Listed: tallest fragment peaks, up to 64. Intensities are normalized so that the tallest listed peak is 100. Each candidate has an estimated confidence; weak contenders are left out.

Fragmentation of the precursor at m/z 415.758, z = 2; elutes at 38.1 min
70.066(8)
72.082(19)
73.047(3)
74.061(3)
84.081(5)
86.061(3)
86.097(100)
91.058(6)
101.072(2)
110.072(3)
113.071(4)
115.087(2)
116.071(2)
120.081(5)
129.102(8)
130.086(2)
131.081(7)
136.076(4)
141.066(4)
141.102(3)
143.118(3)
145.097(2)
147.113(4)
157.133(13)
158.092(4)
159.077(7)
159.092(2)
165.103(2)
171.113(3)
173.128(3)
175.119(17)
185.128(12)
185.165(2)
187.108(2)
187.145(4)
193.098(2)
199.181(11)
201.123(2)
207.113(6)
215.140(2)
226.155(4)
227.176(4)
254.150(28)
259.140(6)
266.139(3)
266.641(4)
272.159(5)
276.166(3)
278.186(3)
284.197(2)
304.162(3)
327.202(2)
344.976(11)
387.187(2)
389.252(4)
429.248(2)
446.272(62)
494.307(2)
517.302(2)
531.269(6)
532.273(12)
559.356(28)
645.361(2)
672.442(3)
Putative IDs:
#1 GTLLGITR (prob. 0.85)
#2 other (prob. 0.15)
Calculated monoisotopic mass: 829.5022 Da
Measured neutral mass: 829.501 Da
Residues the ladder does not order: G1-T2
Identified fragments: y1 at 175.119, y2 at 276.166, y3 at 389.252, y4 at 446.272, y5 at 559.356, y6 at 672.442, b2 at 159.077, b3 at 272.159, y1-NH3 at 158.092, y2-NH3 at 259.140, y4-NH3 at 429.248, b2-H2O at 141.066, b3-H2O at 254.150, a2 at 131.081, internal-LG-CO at 143.118, internal-LG at 171.113, internal-TL-CO at 187.145, internal-LL-CO at 199.181, internal-TL at 215.140, internal-LL at 227.176, internal-LLG at 284.197, imm(T) at 74.061, imm(L/I) at 86.097

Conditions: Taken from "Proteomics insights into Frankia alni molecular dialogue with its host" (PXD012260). Source organism: Frankia alni ACN14a. Recorded for this sample: strain: ACN14a. The enzyme used for digestion was trypsin. The instrument in this experiment was Q Exactive.